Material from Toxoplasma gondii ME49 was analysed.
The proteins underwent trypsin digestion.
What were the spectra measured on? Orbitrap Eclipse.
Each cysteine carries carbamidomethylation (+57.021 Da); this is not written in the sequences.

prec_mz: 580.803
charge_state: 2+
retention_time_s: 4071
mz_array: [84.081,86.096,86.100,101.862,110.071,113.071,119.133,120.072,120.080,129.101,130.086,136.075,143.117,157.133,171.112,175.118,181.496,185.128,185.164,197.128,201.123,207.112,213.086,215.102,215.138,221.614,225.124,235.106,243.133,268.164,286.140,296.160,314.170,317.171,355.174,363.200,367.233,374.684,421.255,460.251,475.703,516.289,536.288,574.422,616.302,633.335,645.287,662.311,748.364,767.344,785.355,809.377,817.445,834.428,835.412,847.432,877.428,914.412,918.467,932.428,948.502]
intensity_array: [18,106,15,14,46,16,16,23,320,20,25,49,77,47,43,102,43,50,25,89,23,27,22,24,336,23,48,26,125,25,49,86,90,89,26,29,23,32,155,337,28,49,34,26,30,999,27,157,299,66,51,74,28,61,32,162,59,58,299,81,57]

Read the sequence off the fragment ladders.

The precursor m/z of 580.803 at charge 2+ translates to a neutral mass of 1159.591 Da.

y series from the C-terminal end, starting value H2O + H+ (19.018):
y1 175.118: +156.100 = R
y3 421.255: +246.137 = possibly F + V
y4 536.288: +115.033 = D
y5 633.335: +97.047 = P
y6 748.364: +115.029 = D
y7 847.432: +99.068 = V
y8 918.467: +71.035 = A
The last y ion falls 242.13 short of MH+, which corresponds to possibly E + L/I, or K + N

b-ion series, N-terminus onward, starting at 1.007 (a proton):
b2 243.133: +242.126 = possibly E + L/I, or K + N
b3 314.170: +71.037 = A

Sequence with mass gaps: (242.126 Da)AVDPD(246.137 Da)R.

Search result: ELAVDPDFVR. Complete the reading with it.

242.126 = EL (calculated 242.127)
246.137 = FV (calculated 246.137)
Peptide mass: 1159.587 Da (calculated).

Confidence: confident
Labelled peaks: {"175.118": "y1 +R", "421.255": "y3 +FV", "536.288": "y4 +D", "633.335": "y5 +P", "317.171": "y5++", "748.364": "y6 +D", "374.684": "y6++", "847.432": "y7 +V", "918.467": "y8 +A", "243.133": "b2 +EL", "314.170": "b3 +A", "616.302": "y5-NH3", "225.124": "b2-H2O", "296.160": "b3-H2O", "215.138": "a2", "143.117": "int. AV-CO", "157.133": "int. LA-CO", "171.112": "int. AV", "185.128": "int. LA", "213.086": "int. DP", "215.102": "int. VD", "286.140": "int. AVD", "86.096": "imm. L/I", "120.080": "imm. F"}
Probable second peptide in the scan: GTSHPAFSFFSDPTSR/3 at m/z 580.94, with y3 363.200, y4 460.251, y6 662.311, b8 785.355, y7 809.377, b9 932.428